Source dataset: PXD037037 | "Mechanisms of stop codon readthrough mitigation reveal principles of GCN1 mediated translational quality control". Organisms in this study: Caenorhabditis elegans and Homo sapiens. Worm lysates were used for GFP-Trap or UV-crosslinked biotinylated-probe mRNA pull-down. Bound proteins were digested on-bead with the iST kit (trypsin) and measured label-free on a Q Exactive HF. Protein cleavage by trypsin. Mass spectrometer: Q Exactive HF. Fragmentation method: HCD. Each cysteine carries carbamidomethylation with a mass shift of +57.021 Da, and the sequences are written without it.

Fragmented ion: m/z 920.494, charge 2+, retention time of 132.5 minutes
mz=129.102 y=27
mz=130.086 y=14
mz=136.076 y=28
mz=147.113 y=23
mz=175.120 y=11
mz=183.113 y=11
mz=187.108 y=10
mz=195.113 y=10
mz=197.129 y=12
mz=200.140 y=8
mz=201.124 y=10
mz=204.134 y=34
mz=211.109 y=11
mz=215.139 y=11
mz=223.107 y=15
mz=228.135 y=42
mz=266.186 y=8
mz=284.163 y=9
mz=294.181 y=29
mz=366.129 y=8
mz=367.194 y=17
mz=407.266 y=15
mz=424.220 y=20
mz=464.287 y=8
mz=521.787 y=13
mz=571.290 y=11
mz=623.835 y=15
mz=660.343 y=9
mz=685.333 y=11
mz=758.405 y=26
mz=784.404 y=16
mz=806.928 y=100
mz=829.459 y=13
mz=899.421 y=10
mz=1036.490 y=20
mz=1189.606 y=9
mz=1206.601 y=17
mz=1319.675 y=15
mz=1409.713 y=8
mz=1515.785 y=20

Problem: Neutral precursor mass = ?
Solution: The expression (m/z − 1.00728) × 2 evaluates to 1838.973 Da.

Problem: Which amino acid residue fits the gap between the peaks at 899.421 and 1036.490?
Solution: Measured gap 137.069 versus residue mass 137.059: a match to histidine (H).

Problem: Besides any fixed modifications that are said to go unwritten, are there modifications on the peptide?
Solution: No modifications to list.

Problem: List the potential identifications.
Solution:
1. LNPPVLGLHDVNFGYGK | firm

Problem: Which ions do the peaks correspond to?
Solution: y15++ 806.928, b2+ 228.135, y2+ 204.134, internal-PPV 294.181, Imm-Y 136.076, y1-H2O+ 129.102, y14++ 758.405, y1+ 147.113, y4+ 424.220, y9+ 1036.490, y14+ 1515.785, y11+ 1206.601, y3+ 367.194, y7+ 784.404, y12+ 1319.675, internal-PPVL 407.266, y1-NH3+ 130.086, internal-PV 197.129, y5+ 571.290, b2-NH3+ 211.109, y6+ 685.333, y2-NH3+ 187.108, internal-PP 195.113, y8+ 899.421, y12++ 660.343, a2+ 200.140, internal-PPVLG 464.287

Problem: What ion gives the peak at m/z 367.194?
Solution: The peak at m/z 367.194 comes from y3+, that is, the last 3 residues (YGK), charge 1+.

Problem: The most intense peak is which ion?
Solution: m/z 806.928 is due to y15++, that is, the last 15 residues (PPVLGLHDVNFGYGK), charge 2+.